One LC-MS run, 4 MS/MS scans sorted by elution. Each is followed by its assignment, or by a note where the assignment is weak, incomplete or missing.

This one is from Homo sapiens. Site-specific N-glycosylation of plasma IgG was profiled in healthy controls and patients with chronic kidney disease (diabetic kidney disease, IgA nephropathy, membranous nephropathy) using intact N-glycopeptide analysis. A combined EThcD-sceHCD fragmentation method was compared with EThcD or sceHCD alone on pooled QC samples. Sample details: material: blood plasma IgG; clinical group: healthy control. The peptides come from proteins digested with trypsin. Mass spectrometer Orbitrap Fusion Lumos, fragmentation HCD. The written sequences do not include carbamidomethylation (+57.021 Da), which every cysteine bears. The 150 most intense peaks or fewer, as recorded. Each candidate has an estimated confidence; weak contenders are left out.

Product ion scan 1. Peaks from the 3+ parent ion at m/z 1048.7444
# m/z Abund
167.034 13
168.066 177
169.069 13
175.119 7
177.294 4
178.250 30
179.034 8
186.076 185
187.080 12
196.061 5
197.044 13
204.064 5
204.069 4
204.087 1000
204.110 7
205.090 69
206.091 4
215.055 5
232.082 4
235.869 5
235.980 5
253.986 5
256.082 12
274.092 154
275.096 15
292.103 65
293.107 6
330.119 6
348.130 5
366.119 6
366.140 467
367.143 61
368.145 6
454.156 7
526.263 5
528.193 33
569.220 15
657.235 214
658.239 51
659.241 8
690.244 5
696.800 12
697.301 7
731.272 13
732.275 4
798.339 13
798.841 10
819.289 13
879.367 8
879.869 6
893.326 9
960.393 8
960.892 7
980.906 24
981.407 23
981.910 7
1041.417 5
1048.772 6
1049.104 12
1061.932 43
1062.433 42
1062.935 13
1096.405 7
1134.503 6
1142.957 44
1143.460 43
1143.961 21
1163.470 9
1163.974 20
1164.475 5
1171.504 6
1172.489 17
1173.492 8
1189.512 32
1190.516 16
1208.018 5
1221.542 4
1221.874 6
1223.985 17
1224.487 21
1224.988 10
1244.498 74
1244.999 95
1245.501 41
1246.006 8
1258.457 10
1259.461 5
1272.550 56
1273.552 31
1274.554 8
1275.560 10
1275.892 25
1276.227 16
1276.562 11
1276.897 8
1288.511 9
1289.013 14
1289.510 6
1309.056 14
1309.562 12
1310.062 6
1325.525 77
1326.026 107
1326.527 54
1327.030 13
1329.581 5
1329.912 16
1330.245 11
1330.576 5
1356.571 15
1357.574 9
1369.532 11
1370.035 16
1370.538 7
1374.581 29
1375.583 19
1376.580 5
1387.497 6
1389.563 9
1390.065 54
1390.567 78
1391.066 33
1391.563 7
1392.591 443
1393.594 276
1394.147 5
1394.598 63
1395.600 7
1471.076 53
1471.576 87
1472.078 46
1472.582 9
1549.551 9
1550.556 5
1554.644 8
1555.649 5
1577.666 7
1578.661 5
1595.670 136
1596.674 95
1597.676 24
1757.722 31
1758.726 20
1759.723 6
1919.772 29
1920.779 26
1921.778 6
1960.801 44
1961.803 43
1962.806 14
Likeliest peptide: unknown

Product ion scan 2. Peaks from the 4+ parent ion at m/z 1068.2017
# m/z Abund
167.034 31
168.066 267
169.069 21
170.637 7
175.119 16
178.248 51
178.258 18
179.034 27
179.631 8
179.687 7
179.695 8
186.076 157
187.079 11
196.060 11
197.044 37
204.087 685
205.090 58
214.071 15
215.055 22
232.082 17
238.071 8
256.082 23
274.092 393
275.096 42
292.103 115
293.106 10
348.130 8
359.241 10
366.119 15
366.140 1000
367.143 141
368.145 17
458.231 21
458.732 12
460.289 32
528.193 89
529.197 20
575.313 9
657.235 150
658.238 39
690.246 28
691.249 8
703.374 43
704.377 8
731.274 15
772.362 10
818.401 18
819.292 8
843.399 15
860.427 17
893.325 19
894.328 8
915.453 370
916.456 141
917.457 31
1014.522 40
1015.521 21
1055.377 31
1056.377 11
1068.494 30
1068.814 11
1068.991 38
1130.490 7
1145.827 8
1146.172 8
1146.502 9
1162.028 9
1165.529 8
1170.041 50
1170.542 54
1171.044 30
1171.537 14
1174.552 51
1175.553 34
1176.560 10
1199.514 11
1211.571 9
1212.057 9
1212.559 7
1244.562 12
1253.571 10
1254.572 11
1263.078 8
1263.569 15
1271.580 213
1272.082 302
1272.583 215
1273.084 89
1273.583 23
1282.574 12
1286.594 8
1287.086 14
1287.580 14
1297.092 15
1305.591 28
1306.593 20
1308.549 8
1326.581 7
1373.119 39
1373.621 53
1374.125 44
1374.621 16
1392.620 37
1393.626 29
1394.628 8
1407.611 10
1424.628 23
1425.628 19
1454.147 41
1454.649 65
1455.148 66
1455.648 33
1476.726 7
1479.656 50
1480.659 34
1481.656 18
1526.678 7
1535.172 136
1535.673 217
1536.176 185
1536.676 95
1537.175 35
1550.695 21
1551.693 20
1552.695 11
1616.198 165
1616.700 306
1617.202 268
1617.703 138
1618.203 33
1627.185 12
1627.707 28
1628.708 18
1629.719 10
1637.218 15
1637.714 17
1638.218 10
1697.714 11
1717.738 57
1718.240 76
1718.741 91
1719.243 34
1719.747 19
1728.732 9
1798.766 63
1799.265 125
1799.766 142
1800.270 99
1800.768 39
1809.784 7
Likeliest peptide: GLTFQQNASSMCVPDQDTAIR with an N-glycan of about 1931 Da, composition not settled
Confidence: 0.90
Fragment assignments: HexNAc-2H2O (168.07), HexNAc-2H2O+i (169.07), y1 (175.12), HexNAc-H2O (186.08), HexNAc-H2O+i (187.08), HexNAc (204.09), HexNAc+i (205.09), HexHexNAc (366.14), HexHexNAc+i (367.14), HexHexNAc+2i (368.15), y8^2 (458.23), y8^2+i (458.73), y4 (460.29), Hex2HexNAc (528.19), Hex2HexNAc+i (529.20), y6 (703.37), y6+i (704.38), y7 (818.40), b8-NH3 (843.40), b8 (860.43), y8 (915.45), y8+i (916.46), y8+2i (917.46), y9 (1014.52), y9+i (1015.52), Y0^2 (1170.04), Y0^2+i (1170.54), Y0^2+2i (1171.04), Y0^2+3i (1171.54), y10 (1174.55), y10+i (1175.55), y10+2i (1176.56), Y1^2 (1271.58), Y1^2+i (1272.08), Y1^2+2i (1272.58), Y1^2+3i (1273.08), y11 (1305.59), y11+i (1306.59), Y2^2 (1373.12), Y2^2+i (1373.62), Y2^2+2i (1374.13), Y2^2+3i (1374.62), y12 (1392.62), y12+i (1393.63), y12+2i (1394.63), b13-NH3 (1407.61), b13 (1424.63), b13+i (1425.63), Y3^2 (1454.15), Y3^2+i (1454.65), Y3^2+2i (1455.15), Y3^2+3i (1455.65), y13 (1479.66), y13+i (1480.66), y13+2i (1481.66), Y4^2 (1535.17), Y4^2+i (1535.67), Y4^2+2i (1536.18), Y4^2+3i (1536.68), y14 (1550.70), y14+i (1551.69), y14+2i (1552.70), Y5^2 (1616.20), Y5^2+i (1616.70), Y5^2+2i (1617.20), Y5^2+3i (1617.70)

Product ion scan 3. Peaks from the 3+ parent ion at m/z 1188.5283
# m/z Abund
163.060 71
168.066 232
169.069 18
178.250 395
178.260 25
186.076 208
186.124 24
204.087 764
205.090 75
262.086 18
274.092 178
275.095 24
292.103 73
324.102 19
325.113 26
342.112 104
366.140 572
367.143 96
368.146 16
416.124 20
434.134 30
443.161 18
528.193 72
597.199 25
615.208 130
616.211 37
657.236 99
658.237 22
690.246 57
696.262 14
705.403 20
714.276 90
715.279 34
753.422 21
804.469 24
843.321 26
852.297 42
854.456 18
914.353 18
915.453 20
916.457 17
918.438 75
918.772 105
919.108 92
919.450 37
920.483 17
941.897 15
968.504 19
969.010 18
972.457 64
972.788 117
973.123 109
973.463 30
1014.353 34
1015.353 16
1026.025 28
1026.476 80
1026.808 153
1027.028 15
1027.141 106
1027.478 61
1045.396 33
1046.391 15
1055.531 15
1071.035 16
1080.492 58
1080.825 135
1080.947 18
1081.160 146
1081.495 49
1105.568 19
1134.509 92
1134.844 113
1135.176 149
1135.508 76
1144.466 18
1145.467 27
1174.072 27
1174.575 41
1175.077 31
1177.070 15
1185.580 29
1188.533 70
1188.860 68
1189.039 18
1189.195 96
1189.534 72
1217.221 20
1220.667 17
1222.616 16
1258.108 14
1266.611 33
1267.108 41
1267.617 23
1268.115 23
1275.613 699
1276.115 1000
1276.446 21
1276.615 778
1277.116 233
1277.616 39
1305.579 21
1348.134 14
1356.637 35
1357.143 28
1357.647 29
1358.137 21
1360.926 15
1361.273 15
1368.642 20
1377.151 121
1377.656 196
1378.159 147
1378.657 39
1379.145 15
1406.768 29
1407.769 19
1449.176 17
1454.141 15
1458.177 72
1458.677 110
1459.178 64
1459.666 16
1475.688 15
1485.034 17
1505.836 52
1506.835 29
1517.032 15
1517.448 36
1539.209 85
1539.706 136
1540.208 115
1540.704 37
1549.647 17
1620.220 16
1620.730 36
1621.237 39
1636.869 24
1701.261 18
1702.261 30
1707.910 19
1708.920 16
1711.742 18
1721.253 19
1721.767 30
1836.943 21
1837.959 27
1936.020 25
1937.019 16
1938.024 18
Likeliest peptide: LAGKPTHVNVSVVMAEVDGTCY with an N-glycan of about 1216 Da, composition not settled
Confidence: 0.90
Fragment assignments: HexNAc-2H2O (168.07), HexNAc-2H2O+i (169.07), HexNAc-H2O (186.08), internal GK (186.12), HexNAc (204.09), HexNAc+i (205.09), internal TC (262.09), y2-H2O (324.10), y2 (342.11), HexHexNAc (366.14), HexHexNAc+i (367.14), HexHexNAc+2i (368.15), internal DGTC (434.13), y3 (443.16), Hex2HexNAc (528.19), y5-H2O (597.20), y5 (615.21), y5+i (616.21), y6-H2O (696.26), b7 (705.40), y6 (714.28), y6+i (715.28), b8 (804.47), y7 (843.32), y8 (914.35), Y2^3 (918.44), Y2^3+i (918.77), Y2^3+2i (919.11), Y2^3+3i (919.45), Y3^3 (972.46), Y3^3+i (972.79), Y3^3+2i (973.12), Y3^3+3i (973.46), Y4^3 (1026.48), Y4^3+i (1026.81), Y4^3+2i (1027.14), Y4^3+3i (1027.48), y9 (1045.40), y9+i (1046.39), Y5^3 (1080.49), Y5^3+i (1080.83), Y5^3+2i (1081.16), Y5^3+3i (1081.50), y10 (1144.47), Y0^2 (1174.07), Y0^2+i (1174.58), Y0^2+2i (1175.08), precursor^3 (1188.53), precursor^3+i (1188.86), precursor^3+2i (1189.20), precursor^3+3i (1189.53), Y1^2 (1275.61), Y1^2+i (1276.12), Y1^2+2i (1276.62), Y1^2+3i (1277.12), Y2^2 (1377.15), Y2^2+i (1377.66), Y2^2+2i (1378.16), Y2^2+3i (1378.66), Y3^2 (1458.18), Y3^2+i (1458.68), Y3^2+2i (1459.18), Y4^2 (1539.21), Y4^2+i (1539.71), Y4^2+2i (1540.21), Y4^2+3i (1540.70), Y5^2 (1620.22), Y5^2+i (1620.73), Y5^2+2i (1621.24)

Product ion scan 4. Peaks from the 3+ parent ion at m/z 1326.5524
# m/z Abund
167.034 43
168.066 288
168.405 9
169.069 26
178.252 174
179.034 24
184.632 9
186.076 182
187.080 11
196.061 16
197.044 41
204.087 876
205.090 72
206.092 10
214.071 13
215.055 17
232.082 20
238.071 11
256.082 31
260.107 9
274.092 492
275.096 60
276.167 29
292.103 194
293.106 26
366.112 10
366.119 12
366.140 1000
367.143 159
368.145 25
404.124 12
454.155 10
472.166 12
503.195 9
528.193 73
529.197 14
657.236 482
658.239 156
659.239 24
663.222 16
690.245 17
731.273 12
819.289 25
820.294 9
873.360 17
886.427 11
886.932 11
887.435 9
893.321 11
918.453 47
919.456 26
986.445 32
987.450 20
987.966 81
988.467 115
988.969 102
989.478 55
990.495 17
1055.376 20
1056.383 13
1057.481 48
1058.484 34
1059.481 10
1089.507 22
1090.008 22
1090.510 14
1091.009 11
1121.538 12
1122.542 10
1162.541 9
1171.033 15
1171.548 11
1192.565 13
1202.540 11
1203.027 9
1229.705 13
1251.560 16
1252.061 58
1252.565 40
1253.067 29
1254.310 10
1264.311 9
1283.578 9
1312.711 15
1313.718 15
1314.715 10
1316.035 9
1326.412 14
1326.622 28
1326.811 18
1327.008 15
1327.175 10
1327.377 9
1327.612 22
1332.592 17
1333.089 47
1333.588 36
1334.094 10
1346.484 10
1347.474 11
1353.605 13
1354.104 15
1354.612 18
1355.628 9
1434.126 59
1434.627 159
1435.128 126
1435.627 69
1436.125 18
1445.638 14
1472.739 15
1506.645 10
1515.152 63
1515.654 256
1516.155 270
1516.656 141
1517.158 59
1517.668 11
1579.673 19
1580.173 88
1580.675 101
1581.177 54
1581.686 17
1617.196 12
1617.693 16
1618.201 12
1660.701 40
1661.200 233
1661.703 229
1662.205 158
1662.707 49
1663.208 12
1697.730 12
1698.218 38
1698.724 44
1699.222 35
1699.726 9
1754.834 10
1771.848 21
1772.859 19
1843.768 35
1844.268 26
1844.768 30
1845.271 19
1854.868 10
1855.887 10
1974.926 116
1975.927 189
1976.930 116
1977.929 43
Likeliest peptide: VCQDCPLLAPLN[+2204.7724]DTR at M+1
Confidence: 0.90
Molecular formula: C157H258N28O86S2; Calculated monoisotopic mass: 3975.6117 Da; Order taken from the database: V1-C5, P6-L7, P10-D13, T14-R15
Fragment assignments: HexNAc-2H2O (168.07), HexNAc-2H2O+i (169.07), HexNAc-H2O (186.08), HexNAc-H2O+i (187.08), HexNAc (204.09), HexNAc+i (205.09), HexNAc+2i (206.09), NeuAc-H2O (274.09), NeuAc-H2O+i (275.10), y2 (276.17), NeuAc (292.10), NeuAc+i (293.11), HexHexNAc (366.14), HexHexNAc+i (367.14), HexHexNAc+2i (368.15), internal CQD (404.12), Hex2HexNAc (528.19), Hex2HexNAc+i (529.20), HexHexNAcNeuAc (657.24), HexHexNAcNeuAc+i (658.24), HexHexNAcNeuAc+2i (659.24), b5 (663.22), b7 (873.36), Y0^2 (886.43), Y0^2+i (886.93), Y0^2+2i (887.44), b8 (986.45), b8+i (987.45), Y1^2 (987.97), Y1^2+i (988.47), Y1^2+2i (988.97), Y1^2+3i (989.48), b9 (1057.48), b9+i (1058.48), b9+2i (1059.48), Y2^2 (1089.51), Y2^2+i (1090.01), Y2^2+2i (1090.51), Y2^2+3i (1091.01), Y4^2 (1251.56), Y4^2+i (1252.06), Y4^2+2i (1252.57), Y4^2+3i (1253.07), Y5^2 (1332.59), Y5^2+i (1333.09), Y5^2+2i (1333.59), Y5^2+3i (1334.09), Y0 (1771.85), Y0+i (1772.86), Y1 (1974.93), Y1+i (1975.93), Y1+2i (1976.93), Y1+3i (1977.93)